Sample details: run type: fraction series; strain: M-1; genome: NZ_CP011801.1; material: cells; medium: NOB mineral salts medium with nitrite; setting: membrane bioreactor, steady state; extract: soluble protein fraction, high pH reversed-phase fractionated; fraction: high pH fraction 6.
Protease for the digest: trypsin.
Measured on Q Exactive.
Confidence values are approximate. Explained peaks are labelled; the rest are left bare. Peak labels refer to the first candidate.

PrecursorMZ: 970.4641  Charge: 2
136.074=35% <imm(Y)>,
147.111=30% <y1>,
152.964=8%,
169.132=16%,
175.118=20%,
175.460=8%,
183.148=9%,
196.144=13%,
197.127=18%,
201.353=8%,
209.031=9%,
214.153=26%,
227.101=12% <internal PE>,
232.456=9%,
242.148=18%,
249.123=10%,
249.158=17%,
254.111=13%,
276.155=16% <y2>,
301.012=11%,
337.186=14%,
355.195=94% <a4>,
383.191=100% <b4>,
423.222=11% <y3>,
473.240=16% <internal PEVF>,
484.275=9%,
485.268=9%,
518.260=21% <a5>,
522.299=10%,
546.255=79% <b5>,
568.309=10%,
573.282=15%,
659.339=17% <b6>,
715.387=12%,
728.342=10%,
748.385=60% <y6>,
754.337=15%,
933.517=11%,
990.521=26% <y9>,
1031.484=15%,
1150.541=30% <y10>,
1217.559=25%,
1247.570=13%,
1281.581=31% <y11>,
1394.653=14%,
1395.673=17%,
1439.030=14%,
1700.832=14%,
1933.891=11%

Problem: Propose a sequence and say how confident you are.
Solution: [-17.0265]-QGTLYLMC[+57.0215]GGKPEVFEK 0.99

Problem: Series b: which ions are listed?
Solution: b4, b5 and b6.

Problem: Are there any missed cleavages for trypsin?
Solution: No missed cleavages.

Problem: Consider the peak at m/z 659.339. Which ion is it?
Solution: That peak, m/z 659.339, is b6: the first 6 residues (QGTLYL), charge 1+.